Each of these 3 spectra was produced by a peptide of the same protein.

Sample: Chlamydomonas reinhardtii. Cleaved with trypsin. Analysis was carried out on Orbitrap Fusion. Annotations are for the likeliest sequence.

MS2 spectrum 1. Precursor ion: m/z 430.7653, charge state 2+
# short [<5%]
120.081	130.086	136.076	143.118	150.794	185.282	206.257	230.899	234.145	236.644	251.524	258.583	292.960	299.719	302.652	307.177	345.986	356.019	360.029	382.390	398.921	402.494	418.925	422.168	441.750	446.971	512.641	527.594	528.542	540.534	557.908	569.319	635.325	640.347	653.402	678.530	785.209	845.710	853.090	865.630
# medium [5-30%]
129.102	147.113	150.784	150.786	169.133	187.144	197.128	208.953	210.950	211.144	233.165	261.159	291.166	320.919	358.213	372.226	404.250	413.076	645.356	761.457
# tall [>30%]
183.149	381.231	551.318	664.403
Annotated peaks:
147.113	y1
234.145	y2
291.166	y3
404.250	y4
551.318	y5
664.403	y6
761.457	y7
381.231	y7++
197.128	b2
129.102	y1-H2O
130.086	y1-NH3
372.226	y7-H2O++
169.133	a2
183.149	PL-CO internal
211.144	PL internal
233.165	LF-CO internal
261.159	LF internal
358.213	PLF internal
120.081	Imm-F
Peptide call: VPLFIGSK - 99%

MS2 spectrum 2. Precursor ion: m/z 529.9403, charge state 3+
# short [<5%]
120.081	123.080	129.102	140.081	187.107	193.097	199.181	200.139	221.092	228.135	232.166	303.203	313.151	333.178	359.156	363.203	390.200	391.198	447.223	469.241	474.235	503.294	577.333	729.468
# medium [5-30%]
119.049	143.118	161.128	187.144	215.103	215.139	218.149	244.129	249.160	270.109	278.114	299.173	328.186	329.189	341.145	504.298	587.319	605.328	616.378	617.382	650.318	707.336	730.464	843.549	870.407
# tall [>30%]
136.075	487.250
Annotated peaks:
218.149	y2
333.178	y3
390.200	y4
487.250	y5
244.129	y5++
650.318	y6
707.336	y7
870.407	y8
215.139	b2
605.328	b6
129.102	y1-H2O
200.139	y2-H2O
469.241	y5-H2O
587.319	b6-H2O
187.144	a2
577.333	a6
193.097	YG-CO internal
221.092	YG internal
228.135	GGI internal
270.109	PGD internal
278.114	YGG internal
341.145	PGDA internal
391.198	LYGG internal
136.075	Imm-Y
Peptide call: TLLYGGIYGYPGDAK - 99%

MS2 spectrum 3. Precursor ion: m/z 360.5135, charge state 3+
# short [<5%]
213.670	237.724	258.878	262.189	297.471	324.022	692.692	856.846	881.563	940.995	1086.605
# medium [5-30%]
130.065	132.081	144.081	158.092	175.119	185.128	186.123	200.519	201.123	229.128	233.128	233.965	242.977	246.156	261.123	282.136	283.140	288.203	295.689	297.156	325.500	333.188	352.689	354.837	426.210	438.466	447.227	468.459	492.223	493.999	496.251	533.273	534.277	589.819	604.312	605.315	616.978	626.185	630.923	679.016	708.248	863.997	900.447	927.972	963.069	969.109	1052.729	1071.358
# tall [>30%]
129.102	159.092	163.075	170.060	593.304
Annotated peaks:
175.119	y1
246.156	y2
333.188	y3
496.251	y4
593.304	y5
297.156	y5++
447.227	y8++
158.092	y1-NH3
229.128	y2-NH3
352.689	y6-NH3++
354.837	prec-NH3+++
159.092	Imm-W
Peptide call: WDGKPYSAR - 99%

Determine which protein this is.
fructose-bisphosphatase (CHLRE_12g510650v5, A8IKQ0).

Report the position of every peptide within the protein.
WDGKPYSAR (316-324), TLLYGGIYGYPGDAK (336-350), VPLFIGSK (395-402).

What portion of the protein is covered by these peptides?
Sequence coverage is 8% (32 of 415 residues).